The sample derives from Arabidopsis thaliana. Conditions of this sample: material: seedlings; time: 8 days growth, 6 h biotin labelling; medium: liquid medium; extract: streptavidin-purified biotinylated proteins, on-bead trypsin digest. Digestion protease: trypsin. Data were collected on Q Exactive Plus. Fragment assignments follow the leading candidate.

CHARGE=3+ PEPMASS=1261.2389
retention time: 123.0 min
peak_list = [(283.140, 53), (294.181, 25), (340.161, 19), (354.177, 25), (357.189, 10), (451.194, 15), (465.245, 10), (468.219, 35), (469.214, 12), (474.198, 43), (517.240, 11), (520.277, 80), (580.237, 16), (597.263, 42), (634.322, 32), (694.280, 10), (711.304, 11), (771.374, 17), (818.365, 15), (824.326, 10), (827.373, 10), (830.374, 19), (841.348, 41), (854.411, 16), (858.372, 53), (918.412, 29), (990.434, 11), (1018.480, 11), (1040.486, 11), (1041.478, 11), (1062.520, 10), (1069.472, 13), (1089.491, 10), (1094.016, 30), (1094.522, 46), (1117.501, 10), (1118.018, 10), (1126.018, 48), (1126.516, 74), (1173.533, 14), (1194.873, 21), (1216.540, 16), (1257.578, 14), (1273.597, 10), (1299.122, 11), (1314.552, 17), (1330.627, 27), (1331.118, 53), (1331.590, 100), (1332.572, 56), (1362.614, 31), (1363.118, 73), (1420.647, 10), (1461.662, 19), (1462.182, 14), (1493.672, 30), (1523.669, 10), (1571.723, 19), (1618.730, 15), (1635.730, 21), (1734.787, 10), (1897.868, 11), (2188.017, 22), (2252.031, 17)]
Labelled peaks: 294.181 y_2 +FK, 520.277 y_4 +PE, 634.322 y_5 +N, 771.374 y_6 +H, 918.412 y_7 +M[Oxidation], 1273.597 y_10 +QQV, 1420.647 y_11 +M[Oxidation], 1635.730 y_13 +NT, 818.365 y_13++, 1734.787 y_14 +V, 1897.868 y_15 +Y, 1126.018 y_18++ +PQQ, 1362.614 y_22++, 854.411 b_9, 451.194 y_7-NH3++, 1571.723 y_13-CH4SO, 1094.016 y_18-CH4SO++, 1117.501 y_18-NH3++, 465.245 b_5-H2O, 1040.486 b_11-H2O, 1041.478 b_11-NH3, 283.140 int. PNA, 340.161 int. PNAG, 354.177 int. PQQ, 468.219 int. PNAGQ, 474.198 int. PNFD, 517.240 int. PQQY, 597.263 int. PNAGQE, 1094.522 y_18-CH4SO++ iso1, 1126.516 y_18++ iso1, 1363.118 y_22++ iso1
Call: SIPNAGQEGGFPNFDPQQYVNTM[Oxidation]QQVM[Oxidation]HNPEFK (high)
Modified residues: oxidation on M23 and oxidation on M27; Molecular formula: C165H241N45O54S2; Calculated monoisotopic mass: 3780.6937 Da; Error: +0.3 ppm; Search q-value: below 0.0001; Precursor neutral mass: 3780.695 Da; Order not fixed by the main ion series: S1-G9, G10-F11, P12-D15, P16-Q18, N21-T22, Q24-V26, P30-E31, F32-K33